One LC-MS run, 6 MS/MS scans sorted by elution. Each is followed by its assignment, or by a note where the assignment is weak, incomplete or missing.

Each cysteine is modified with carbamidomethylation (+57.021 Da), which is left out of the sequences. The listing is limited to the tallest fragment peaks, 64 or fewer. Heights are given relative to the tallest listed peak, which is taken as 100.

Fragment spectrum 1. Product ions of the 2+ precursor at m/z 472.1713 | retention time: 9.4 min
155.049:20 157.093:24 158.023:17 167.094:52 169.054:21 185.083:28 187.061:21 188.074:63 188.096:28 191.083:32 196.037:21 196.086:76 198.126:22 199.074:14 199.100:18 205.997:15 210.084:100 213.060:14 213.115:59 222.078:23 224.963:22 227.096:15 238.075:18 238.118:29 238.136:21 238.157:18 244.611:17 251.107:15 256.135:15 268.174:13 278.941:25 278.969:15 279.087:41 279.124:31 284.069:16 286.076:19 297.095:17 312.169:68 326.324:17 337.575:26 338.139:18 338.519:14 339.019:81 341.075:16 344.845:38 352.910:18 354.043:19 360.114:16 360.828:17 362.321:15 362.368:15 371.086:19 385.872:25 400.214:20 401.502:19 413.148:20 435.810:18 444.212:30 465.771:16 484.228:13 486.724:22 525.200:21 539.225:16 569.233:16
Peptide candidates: unassigned
Measured neutral mass: 942.328 Da

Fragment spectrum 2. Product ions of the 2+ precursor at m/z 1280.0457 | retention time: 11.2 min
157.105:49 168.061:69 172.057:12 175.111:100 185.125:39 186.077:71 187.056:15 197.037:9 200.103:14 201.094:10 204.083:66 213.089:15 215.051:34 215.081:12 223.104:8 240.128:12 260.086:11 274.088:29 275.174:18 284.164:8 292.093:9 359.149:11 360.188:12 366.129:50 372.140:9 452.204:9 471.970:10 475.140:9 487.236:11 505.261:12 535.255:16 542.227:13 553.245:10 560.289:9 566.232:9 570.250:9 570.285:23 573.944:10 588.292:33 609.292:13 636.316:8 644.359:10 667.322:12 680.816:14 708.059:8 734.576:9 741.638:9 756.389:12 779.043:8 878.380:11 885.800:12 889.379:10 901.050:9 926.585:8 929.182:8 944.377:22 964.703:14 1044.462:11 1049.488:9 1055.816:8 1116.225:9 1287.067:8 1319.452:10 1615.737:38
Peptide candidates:
* KQETTPINDNVSQCCSSSYANR (prob. 0.60)
Measured neutral mass: 2558.077 Da
Labelled peaks:
157.105 49 y1-H2O
168.061 69 ?
172.057 12 ?
175.111 100 y1
185.125 39 ?
186.077 71 ?
187.056 15 ?
197.037 9 ?
200.103 14 ?
201.094 10 ?
204.083 66 ?
213.089 15 ?
215.051 34 ?
215.081 12 ?
223.104 8 ?
240.128 12 b2-NH3
260.086 11 ?
274.088 29 ?
275.174 18 ?
284.164 8 ?
292.093 9 ?
359.149 11 ?
360.188 12 y3
366.129 50 ?
372.140 9 ?
452.204 9 ?
471.970 10 ?
475.140 9 ?
487.236 11 b4
505.261 12 ?
535.255 16 ?
542.227 13 ?
553.245 10 ?
560.289 9 a5
566.232 9 ?
570.250 9 ?
570.285 23 b5-H2O
573.944 10 ?
588.292 33 b5
609.292 13 ?
636.316 8 ?
644.359 10 ?
667.322 12 b6-H2O
680.816 14 ?
708.059 8 ?
734.576 9 ?
741.638 9 ?
756.389 12 ?
779.043 8 ?
878.380 11 ?
885.800 12 ?
889.379 10 ?
901.050 9 ?
926.585 8 ?
929.182 8 ?
944.377 22 y8
964.703 14 ?
1044.462 11 ?
1049.488 9 ?
1055.816 8 ?
1116.225 9 ?
1287.067 8 ?
1319.452 10 y11
1615.737 38 b14

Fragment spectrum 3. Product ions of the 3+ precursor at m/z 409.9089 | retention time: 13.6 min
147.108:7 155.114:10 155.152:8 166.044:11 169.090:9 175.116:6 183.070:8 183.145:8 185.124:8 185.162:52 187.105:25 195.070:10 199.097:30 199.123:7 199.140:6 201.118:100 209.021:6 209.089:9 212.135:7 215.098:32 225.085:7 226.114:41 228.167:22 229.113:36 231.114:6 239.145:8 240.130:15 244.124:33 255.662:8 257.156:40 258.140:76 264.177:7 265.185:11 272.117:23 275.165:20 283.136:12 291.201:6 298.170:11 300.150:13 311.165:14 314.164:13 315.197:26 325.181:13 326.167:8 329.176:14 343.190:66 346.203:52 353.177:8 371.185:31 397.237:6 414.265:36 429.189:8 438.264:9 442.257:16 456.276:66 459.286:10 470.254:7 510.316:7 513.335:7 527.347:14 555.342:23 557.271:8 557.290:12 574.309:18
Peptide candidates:
* LVKDVVDLAQK (prob. 0.99)
Share of listed intensity explained: 42%; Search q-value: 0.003; Protein: Albumin (ALB, P19121); Residues: 69-79; Measured neutral mass: 1226.705 Da; Residues the ladder does not order: L1-D4
Labelled peaks:
147.108 7 y1
155.114 10 ?
155.152 8 ?
166.044 11 ?
169.090 9 ?
175.116 6 ?
183.070 8 ?
183.145 8 ?
185.124 8 ?
185.162 52 a2
187.105 25 ?
195.070 10 ?
199.097 30 ?
199.123 7 ?
199.140 6 ?
201.118 100 ?
209.021 6 ?
209.089 9 ?
212.135 7 ?
215.098 32 ?
225.085 7 ?
226.114 41 ?
228.167 22 ?
229.113 36 ?
231.114 6 ?
239.145 8 ?
240.130 15 ?
244.124 33 ?
255.662 8 ?
257.156 40 y2-H2O
258.140 76 y2-NH3
264.177 7 ?
265.185 11 ?
272.117 23 ?
275.165 20 y2
283.136 12 ?
291.201 6 ?
298.170 11 ?
300.150 13 int DLA
311.165 14 ?
314.164 13 int DVV
315.197 26 ?
325.181 13 ?
326.167 8 ?
329.176 14 y3-NH3
343.190 66 int VKD
346.203 52 y3
353.177 8 ?
371.185 31 ?
397.237 6 ?
414.265 36 ?
429.189 8 int DVVD
438.264 9 b4-H2O
442.257 16 y4-NH3
456.276 66 b4
459.286 10 y4
470.254 7 ?
510.316 7 ?
513.335 7 ?
527.347 14 a5
555.342 23 b5
557.271 8 ?
557.290 12 y5-NH3
574.309 18 y5

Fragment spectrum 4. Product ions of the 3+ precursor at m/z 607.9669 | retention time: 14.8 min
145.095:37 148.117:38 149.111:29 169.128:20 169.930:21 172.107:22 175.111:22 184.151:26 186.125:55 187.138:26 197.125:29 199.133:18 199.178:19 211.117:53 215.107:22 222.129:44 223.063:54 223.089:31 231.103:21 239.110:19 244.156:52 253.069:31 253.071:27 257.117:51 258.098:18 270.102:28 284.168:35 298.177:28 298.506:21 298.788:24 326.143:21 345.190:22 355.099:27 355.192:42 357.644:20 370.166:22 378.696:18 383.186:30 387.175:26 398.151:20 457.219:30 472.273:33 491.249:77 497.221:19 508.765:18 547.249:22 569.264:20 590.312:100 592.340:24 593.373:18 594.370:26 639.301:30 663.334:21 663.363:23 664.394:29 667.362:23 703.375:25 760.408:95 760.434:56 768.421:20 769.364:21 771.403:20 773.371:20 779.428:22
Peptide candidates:
* QQPDGLFQEDAPVIHK (prob. 0.90)
Share of listed intensity explained: 12%; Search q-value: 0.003; Measured neutral mass: 1820.879 Da; Residues the ladder does not order: P3-L6, F7-E9, P12-V13, H15-K16
Labelled peaks:
145.095 37 ?
148.117 38 ?
149.111 29 ?
169.128 20 ?
169.930 21 ?
172.107 22 ?
175.111 22 ?
184.151 26 ?
186.125 55 ?
187.138 26 ?
197.125 29 ?
199.133 18 y3++
199.178 19 ?
211.117 53 ?
215.107 22 ?
222.129 44 ?
223.063 54 ?
223.089 31 ?
231.103 21 ?
239.110 19 b2-H2O
244.156 52 ?
253.069 31 ?
253.071 27 ?
257.117 51 b2
258.098 18 ?
270.102 28 ?
284.168 35 y2
298.177 28 ?
298.506 21 ?
298.788 24 ?
326.143 21 ?
345.190 22 ?
355.099 27 ?
355.192 42 ?
357.644 20 ?
370.166 22 ?
378.696 18 ?
383.186 30 ?
387.175 26 ?
398.151 20 ?
457.219 30 ?
472.273 33 ?
491.249 77 ?
497.221 19 ?
508.765 18 ?
547.249 22 ?
569.264 20 ?
590.312 100 ?
592.340 24 ?
593.373 18 y5
594.370 26 ?
639.301 30 b6
663.334 21 ?
663.363 23 ?
664.394 29 y6
667.362 23 ?
703.375 25 ?
760.408 95 ?
760.434 56 ?
768.421 20 ?
769.364 21 b7-NH3
771.403 20 ?
773.371 20 ?
779.428 22 y7

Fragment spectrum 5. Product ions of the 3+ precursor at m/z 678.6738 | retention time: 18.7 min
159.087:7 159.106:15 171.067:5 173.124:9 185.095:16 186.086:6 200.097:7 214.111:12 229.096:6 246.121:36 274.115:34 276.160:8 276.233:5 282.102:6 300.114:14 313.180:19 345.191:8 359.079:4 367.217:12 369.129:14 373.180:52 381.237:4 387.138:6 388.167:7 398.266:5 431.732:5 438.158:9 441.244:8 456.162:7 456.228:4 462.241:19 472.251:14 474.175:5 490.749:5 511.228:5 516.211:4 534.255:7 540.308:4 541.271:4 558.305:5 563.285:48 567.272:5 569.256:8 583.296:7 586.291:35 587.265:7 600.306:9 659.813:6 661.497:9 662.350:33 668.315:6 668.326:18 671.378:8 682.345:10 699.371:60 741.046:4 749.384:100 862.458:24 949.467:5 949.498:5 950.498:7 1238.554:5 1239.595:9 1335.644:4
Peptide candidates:
* CLVVNLPSDSSLSVTWTR (prob. 0.99)
Share of listed intensity explained: 73%; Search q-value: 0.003; Measured neutral mass: 2033.000 Da; Residues the ladder does not order: C1-L2, S8-S10, T17-R18
Labelled peaks:
159.087 7 imm W
159.106 15 ?
171.067 5 ?
173.124 9 ?
185.095 16 ?
186.086 6 ?
200.097 7 ?
214.111 12 int VN
229.096 6 ?
246.121 36 a2
274.115 34 b2
276.160 8 y2
276.233 5 ?
282.102 6 int PSD-H2O
300.114 14 int PSD
313.180 19 int VVN
345.191 8 a3
359.079 4 ?
367.217 12 ?
369.129 14 ?
373.180 52 b3
381.237 4 ?
387.138 6 int PSDS
388.167 7 ?
398.266 5 ?
431.732 5 y7++
438.158 9 ?
441.244 8 ?
456.162 7 ?
456.228 4 ?
462.241 19 y3
472.251 14 b4
474.175 5 int PSDSS
490.749 5 ?
511.228 5 ?
516.211 4 ?
534.255 7 ?
540.308 4 ?
541.271 4 ?
558.305 5 a5
563.285 48 y4
567.272 5 y10-H2O++
569.256 8 b5-NH3
583.296 7 ?
586.291 35 b5
587.265 7 int PSDSSL
600.306 9 ?
659.813 6 y12-NH3++
661.497 9 ?
662.350 33 y5
668.315 6 ?
668.326 18 y12++
671.378 8 a6
682.345 10 b6-NH3
699.371 60 b6
741.046 4 ?
749.384 100 y6
862.458 24 y7
949.467 5 ?
949.498 5 y8
950.498 7 ?
1238.554 5 y11
1239.595 9 ?
1335.644 4 y12

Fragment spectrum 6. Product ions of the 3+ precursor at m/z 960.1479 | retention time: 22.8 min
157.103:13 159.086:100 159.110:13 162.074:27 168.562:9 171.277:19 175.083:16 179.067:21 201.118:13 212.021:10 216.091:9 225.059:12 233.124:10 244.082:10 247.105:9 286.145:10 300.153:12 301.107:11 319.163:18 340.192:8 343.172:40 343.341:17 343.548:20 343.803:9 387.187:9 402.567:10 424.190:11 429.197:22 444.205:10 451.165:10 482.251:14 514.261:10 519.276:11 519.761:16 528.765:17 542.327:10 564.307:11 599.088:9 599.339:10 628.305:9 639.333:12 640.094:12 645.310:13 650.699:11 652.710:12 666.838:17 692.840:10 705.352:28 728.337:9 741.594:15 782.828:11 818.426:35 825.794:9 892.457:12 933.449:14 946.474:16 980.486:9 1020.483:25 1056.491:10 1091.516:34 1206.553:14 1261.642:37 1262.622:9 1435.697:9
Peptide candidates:
* DALSLQKGQDYLVWGLASDLWVTGSR (prob. 0.90)
Share of listed intensity explained: 50%; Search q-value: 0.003; Measured neutral mass: 2877.422 Da; Residues the ladder does not order: D1-L3, L5-Q6, K7-D10, Y11-L12, V13-W14, G15-L16, V22-T23, G24-R26
Labelled peaks:
157.103 13 y1-H2O
159.086 100 imm W
159.110 13 ?
162.074 27 ?
168.562 9 ?
171.277 19 ?
175.083 16 ?
179.067 21 ?
201.118 13 ?
212.021 10 ?
216.091 9 ?
225.059 12 ?
233.124 10 ?
244.082 10 ?
247.105 9 ?
286.145 10 ?
300.153 12 b3
301.107 11 int GQD
319.163 18 y3
340.192 8 ?
343.172 40 int VWG
343.341 17 ?
343.548 20 ?
343.803 9 ?
387.187 9 b4
402.567 10 ?
424.190 11 ?
429.197 22 int KGQD
444.205 10 ?
451.165 10 ?
482.251 14 b5-H2O
514.261 10 int DLWV
519.276 11 y5
519.761 16 b10-H2O++
528.765 17 b10++
542.327 10 ?
564.307 11 ?
599.088 9 ?
599.339 10 ?
628.305 9 b6
639.333 12 ?
640.094 12 ?
645.310 13 ?
650.699 11 ?
652.710 12 ?
666.838 17 b12++
692.840 10 ?
705.352 28 y6
728.337 9 ?
741.594 15 ?
782.828 11 ?
818.426 35 y7
825.794 9 ?
892.457 12 ?
933.449 14 y8
946.474 16 ?
980.486 9 ?
1020.483 25 y9
1056.491 10 b10
1091.516 34 y10
1206.553 14 ?
1261.642 37 y12
1262.622 9 ?
1435.697 9 ?

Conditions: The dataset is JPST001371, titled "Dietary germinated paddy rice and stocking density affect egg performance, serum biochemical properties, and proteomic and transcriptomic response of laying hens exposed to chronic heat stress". Sample organism: Gallus gallus. Laying hens under chronic cyclic heat stress were raised at low or high stocking density and fed diets with 0, 74 or 148 g/kg germinated paddy rice in a 2 × 3 factorial design. Serum was sampled at 0, 7 and 14 weeks and analysed by shotgun proteomics to find proteins responding to density and diet. Recorded for this sample: strain: Hy-line Brown; material: serum; heat stress: chronic cyclic 27-35 °C; method: nanoLC-MS/MS Q-TOF positive mode. Proteins were subjected to digestion with trypsin.